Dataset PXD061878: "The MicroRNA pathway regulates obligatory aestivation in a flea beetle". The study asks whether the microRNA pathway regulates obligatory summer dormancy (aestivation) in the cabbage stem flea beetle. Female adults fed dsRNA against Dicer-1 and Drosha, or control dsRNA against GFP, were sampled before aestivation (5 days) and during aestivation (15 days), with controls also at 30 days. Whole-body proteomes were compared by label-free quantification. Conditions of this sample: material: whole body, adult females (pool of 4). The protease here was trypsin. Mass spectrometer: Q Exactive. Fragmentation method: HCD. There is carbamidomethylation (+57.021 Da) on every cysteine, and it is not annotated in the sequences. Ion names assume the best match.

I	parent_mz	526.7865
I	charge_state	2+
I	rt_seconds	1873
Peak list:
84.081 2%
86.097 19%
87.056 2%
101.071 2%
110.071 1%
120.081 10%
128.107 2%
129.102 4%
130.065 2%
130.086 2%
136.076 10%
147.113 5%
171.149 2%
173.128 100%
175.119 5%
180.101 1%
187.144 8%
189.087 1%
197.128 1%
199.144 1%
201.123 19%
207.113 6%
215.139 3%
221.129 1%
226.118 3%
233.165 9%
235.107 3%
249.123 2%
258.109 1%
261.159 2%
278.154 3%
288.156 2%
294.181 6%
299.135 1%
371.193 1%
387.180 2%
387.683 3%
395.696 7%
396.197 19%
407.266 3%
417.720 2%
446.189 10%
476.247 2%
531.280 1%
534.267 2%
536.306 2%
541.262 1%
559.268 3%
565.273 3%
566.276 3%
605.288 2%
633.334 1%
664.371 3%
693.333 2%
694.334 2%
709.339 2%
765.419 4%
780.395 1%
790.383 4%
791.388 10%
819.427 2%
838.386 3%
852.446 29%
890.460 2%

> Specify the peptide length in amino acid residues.
Number of residues: 9.

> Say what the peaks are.
y1+ +K (147.113), y2+ +F (294.181), y3+ +I (407.266), y4+ +E (536.306), y5+ +Q (664.371), y6+ +T (765.419), y7+ +S (852.446), b2+ +SI (201.123), b3+ +S (288.156), y1-H2O+ (129.102), y1-NH3+ (130.086), y7-H2O++ (417.720), b4-H2O+ (371.193), a2+ (173.128), internal ST (189.087), internal IF-CO (233.165), internal QE (258.109), internal IF (261.159), internal STQE (446.189), imm(K-NH3) (84.081), imm(L/I) (86.097), imm(Q) (101.071), imm(F) (120.081)

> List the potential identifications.
  SISTQEIFK (prob. 99%)

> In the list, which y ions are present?
y1, y2, y3, y4, y5, y6 and y7.

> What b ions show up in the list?
b2 and b3.

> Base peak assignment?
mz=173.128; ion=a2+; description=the first 2 residues (SI), charge 1+, minus CO

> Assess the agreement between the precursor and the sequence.
Since the calculated m/z is 526.7848, the error works out to +3.3 ppm.